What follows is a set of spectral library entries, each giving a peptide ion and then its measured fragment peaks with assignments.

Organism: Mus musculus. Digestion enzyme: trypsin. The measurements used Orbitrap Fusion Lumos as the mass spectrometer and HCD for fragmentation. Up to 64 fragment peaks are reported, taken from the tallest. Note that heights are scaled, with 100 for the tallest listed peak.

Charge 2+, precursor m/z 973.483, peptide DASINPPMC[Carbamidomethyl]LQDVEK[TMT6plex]
159.076 11 a2
173.128 13 internal SI-CO
178.204 31
185.055 3
187.071 17 b2
201.105 6 internal PM-CO
201.123 6 internal SI
229.100 6 internal PM
230.170 19 intact tag
246.108 4 a3
246.127 5
256.093 28 b3-H2O
274.103 23 b3
279.134 6
292.129 4
308.143 3
315.166 4 internal SIN
316.114 4
326.153 7 internal PPM
369.177 8 b4-H2O
370.136 3
376.276 32 y1
389.131 16 internal PMC[Carbamidomethyl]
395.175 4
458.189 4
486.184 9 internal PPMC[Carbamidomethyl]
487.308 3 y2-H2O
502.215 4 internal PMC[Carbamidomethyl]L
505.318 36 y2
517.208 3 internal C[Carbamidomethyl]LQD
571.272 8
599.267 6 internal PPMC[Carbamidomethyl]L
604.387 38 y3
630.273 4 internal PMC[Carbamidomethyl]LQ
674.844 6 y9++
675.345 14
719.414 33 y4
723.370 34 y10++
723.871 100
727.326 7 internal PPMC[Carbamidomethyl]LQ
745.300 6 internal PMC[Carbamidomethyl]LQD
829.461 5 y5-H2O
830.448 8 y5-NH3
842.353 17
847.471 28 y5
942.424 4
960.556 23 y6
1070.464 5
1071.467 5
1089.477 4
1104.562 3
1120.587 22 y7
1121.589 25 y7 isotope
1251.626 9 y8
1252.629 18
1288.608 5
1289.609 6
1291.624 5
1348.679 20 y9
1349.682 43
1428.723 7
1445.733 20 y10
1446.735 58
1560.777 5
Certainty: 99%